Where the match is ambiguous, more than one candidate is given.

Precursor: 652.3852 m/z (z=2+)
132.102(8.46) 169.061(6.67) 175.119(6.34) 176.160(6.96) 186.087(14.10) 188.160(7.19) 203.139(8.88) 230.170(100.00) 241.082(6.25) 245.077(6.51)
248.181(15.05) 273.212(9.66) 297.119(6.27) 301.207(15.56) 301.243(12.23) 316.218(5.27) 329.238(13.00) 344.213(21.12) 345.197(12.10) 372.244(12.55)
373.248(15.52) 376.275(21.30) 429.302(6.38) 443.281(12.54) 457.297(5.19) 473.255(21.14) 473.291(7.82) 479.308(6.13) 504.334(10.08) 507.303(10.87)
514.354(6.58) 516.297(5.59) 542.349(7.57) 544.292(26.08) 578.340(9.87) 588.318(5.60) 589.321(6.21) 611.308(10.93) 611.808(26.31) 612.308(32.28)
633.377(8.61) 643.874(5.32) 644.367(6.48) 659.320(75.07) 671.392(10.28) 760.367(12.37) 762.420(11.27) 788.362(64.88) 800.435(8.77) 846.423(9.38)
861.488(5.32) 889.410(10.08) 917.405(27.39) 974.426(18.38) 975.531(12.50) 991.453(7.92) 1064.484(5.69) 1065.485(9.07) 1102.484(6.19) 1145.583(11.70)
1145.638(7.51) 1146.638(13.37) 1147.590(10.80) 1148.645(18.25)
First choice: (+229.16)-VNVEEQK(+229.16) [near certain, 99%]
Modified residues: a TMT 6/10/11-plex tag on the N-terminus and a TMT 6/10/11-plex tag on K7; Molecular formula: C51[13C]8H100N12[15N]2O18; Error: +0.7 ppm; Explained intensity: 27%; Species: Drosophila melanogaster; Neutral mass: 1302.756 Da
Annotation: 230.17: cleaved tag; 301.24: a1; 329.24: b1; 376.28: y1; 443.28: b2; 504.33: y2; 514.35: a3; 542.35: b3; 633.38: y3; 643.87: p-17^2; 671.39: b4; 762.42: y4; 800.44: b5; 861.49: y5; 975.53: y6

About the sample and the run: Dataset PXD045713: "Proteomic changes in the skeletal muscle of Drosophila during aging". The sample comes from Drosophila melanogaster. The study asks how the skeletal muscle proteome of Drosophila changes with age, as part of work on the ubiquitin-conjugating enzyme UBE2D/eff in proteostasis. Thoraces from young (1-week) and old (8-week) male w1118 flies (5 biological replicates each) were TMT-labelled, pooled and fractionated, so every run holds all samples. Experimental condition: run type: fraction series; strain: w1118; material: thorax (skeletal muscle), male; mixed conditions: age 1 week and 8 weeks; fraction: 8. Digestion protease: trypsin. The instrument in this experiment was Orbitrap Fusion; ions were fragmented by HCD.